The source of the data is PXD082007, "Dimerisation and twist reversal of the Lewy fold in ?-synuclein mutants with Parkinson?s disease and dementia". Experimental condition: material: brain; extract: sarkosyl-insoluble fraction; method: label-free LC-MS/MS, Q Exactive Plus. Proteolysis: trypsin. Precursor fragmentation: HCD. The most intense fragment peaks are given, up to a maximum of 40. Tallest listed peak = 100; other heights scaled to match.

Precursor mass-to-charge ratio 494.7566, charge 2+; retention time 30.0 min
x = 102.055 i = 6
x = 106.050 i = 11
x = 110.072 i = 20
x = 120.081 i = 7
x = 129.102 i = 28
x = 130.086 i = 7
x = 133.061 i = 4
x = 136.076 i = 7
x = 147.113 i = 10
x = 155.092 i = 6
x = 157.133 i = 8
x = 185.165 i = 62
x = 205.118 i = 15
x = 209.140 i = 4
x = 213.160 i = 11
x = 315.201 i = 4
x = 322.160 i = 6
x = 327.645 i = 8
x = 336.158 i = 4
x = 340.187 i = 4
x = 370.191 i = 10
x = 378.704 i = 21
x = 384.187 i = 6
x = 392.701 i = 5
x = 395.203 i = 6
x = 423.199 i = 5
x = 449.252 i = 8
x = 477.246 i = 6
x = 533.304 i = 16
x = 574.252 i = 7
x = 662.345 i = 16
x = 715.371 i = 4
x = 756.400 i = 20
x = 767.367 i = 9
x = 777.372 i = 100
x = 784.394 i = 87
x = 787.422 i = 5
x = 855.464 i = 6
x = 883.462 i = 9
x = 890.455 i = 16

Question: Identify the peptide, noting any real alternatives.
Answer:
#1 NSDRTPLVS (high)

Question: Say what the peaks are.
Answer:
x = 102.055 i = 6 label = unassigned
x = 106.050 i = 11 label = y1+
x = 110.072 i = 20 label = unassigned
x = 120.081 i = 7 label = unassigned
x = 129.102 i = 28 label = unassigned
x = 130.086 i = 7 label = unassigned
x = 133.061 i = 4 label = unassigned
x = 136.076 i = 7 label = unassigned
x = 147.113 i = 10 label = unassigned
x = 155.092 i = 6 label = unassigned
x = 157.133 i = 8 label = unassigned
x = 185.165 i = 62 label = unassigned
x = 205.118 i = 15 label = y2+
x = 209.140 i = 4 label = unassigned
x = 213.160 i = 11 label = unassigned
x = 315.201 i = 4 label = unassigned
x = 322.160 i = 6 label = unassigned
x = 327.645 i = 8 label = b6-NH3++
x = 336.158 i = 4 label = b6++
x = 340.187 i = 4 label = unassigned
x = 370.191 i = 10 label = unassigned
x = 378.704 i = 21 label = unassigned
x = 384.187 i = 6 label = b7-NH3++
x = 392.701 i = 5 label = b7++
x = 395.203 i = 6 label = unassigned
x = 423.199 i = 5 label = unassigned
x = 449.252 i = 8 label = unassigned
x = 477.246 i = 6 label = unassigned
x = 533.304 i = 16 label = unassigned
x = 574.252 i = 7 label = b5+
x = 662.345 i = 16 label = unassigned
x = 715.371 i = 4 label = unassigned
x = 756.400 i = 20 label = a7+
x = 767.367 i = 9 label = b7-NH3+
x = 777.372 i = 100 label = unassigned
x = 784.394 i = 87 label = b7+
x = 787.422 i = 5 label = y7+
x = 855.464 i = 6 label = a8+
x = 883.462 i = 9 label = b8+
x = 890.455 i = 16 label = unassigned

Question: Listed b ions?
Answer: b5, b6, b7 and b8.

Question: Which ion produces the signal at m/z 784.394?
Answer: The peak at m/z 784.394 is assigned to b7+, which represents the first 7 residues (NSDRTPL), charge 1+.

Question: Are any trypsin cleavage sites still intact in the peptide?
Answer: The missed-cleavage count is 1, with no cut after R4.